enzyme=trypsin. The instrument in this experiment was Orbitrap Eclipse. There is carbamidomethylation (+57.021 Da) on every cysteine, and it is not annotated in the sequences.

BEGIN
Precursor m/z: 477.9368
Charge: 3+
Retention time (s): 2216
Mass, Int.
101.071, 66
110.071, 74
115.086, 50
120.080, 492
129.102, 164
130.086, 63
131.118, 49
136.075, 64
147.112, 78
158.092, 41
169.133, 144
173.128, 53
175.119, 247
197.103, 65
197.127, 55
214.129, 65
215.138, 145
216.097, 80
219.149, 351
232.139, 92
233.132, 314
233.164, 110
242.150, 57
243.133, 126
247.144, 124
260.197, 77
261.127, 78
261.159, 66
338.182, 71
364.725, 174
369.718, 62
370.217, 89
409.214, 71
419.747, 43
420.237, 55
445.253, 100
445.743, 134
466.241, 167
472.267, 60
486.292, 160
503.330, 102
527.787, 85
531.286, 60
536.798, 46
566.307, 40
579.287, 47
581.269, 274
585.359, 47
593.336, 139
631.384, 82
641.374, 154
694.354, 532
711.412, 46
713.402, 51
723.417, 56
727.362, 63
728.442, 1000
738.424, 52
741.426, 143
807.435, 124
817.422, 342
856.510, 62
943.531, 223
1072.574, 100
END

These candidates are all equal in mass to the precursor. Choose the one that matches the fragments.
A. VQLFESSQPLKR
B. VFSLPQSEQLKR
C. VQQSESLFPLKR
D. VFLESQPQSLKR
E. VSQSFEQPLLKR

Selected: D, VFLESQPQSLKR.

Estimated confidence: 99%
Peak labels:
728.442,y6
120.080,F immonium
219.149,a2
175.119,y1
943.531,y8
364.725,y6++
215.138,LE-CO internal
593.336,y10++
243.133,LE internal
247.144,b2
233.164,FL-CO internal
503.330,y4
1072.574,y9
527.787,y9-H2O++
631.384,y5
216.097,SQ internal
101.071,Q immonium
261.159,FL internal
472.267,y8++
420.237,y7-NH3++
711.412,y6-NH3
419.747,y7-H2O++
158.092,y1-NH3